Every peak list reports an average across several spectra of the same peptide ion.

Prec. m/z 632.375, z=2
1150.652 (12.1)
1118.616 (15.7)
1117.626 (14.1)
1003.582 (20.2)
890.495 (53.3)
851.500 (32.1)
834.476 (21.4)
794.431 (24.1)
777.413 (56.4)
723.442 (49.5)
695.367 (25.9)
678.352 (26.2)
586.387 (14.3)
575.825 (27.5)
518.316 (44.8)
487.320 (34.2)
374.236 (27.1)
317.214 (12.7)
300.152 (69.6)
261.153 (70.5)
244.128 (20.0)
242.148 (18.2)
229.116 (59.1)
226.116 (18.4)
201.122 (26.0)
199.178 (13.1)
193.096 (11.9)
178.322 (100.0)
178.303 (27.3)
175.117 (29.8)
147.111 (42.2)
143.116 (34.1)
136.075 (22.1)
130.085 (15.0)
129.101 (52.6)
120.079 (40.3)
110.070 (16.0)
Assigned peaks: y1 +K 147.111, y2 +N 261.153, y3 +I 374.236, y4 +L 487.320, y5 +V 586.387, y6 +H 723.442, y7 +Q 851.500, y9²⁺ +AL 518.316, y10 +D 1150.652, y10²⁺ 575.825, b2 +ID 229.116, b3 +A 300.152, b6 +LQH 678.352, b7 +V 777.413, b8 +L 890.495, b9 +I 1003.582, b10 +N 1117.626, y1-H2O 129.101, y1-NH3 130.085, y2-NH3 244.128, y7-NH3 834.476, a2 201.122, int. LQ 242.148, imm(H) 110.070, b10 13C 1118.616
Assignment: IDALQHVLINK (0.99)
Calculated monoisotopic mass: 1262.7347 Da
Explained intensity: 70%
Cleavages seen: 10 of 10
Species: Escherichia coli

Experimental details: Species of origin: Escherichia coli. Method used for fragmentation: HCD.